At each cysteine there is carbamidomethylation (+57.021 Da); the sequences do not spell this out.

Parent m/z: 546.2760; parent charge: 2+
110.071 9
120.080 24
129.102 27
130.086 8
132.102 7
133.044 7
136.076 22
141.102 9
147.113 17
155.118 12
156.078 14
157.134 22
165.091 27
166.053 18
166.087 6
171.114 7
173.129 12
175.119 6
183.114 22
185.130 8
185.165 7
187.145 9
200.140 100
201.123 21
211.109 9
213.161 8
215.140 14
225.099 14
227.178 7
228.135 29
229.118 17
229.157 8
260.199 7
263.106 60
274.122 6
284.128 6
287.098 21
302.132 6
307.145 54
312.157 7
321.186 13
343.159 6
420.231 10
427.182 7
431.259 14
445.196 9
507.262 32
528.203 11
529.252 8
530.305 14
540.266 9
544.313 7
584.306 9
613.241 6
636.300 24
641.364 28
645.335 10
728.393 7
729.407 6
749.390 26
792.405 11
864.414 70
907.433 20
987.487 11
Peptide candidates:
* NLDLESICK [very strong]
Precursor error: +4.2 ppm
Explained intensity: 40%
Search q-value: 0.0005
Protein match: Aminopeptidase B (rnpep, Q6DGD8)
Protein's organism: Danio rerio
Termini: one end was not made by the enzyme
Order not fixed by the main ion series: N1-L2
Assignments: 129.102 (y1-H2O), 130.086 (y1-NH3), 133.044 (imm. C(cam)), 147.113 (y1), 200.140 (a2), 211.109 (b2-NH3), 228.135 (b2), 307.145 (y2), 343.159 (b3), 420.231 (y3), 445.196 (internal-DLES), 507.262 (y4), 636.300 (y5), 749.390 (y6), 864.414 (y7)

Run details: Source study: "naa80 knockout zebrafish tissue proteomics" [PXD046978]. Species sampled: Danio rerio. Recorded for this sample: material: gut; genotype: wild type. The peptides result from digestion with trypsin. Spectra were acquired by HCD fragmentation; the instrument was Orbitrap Exploris 480.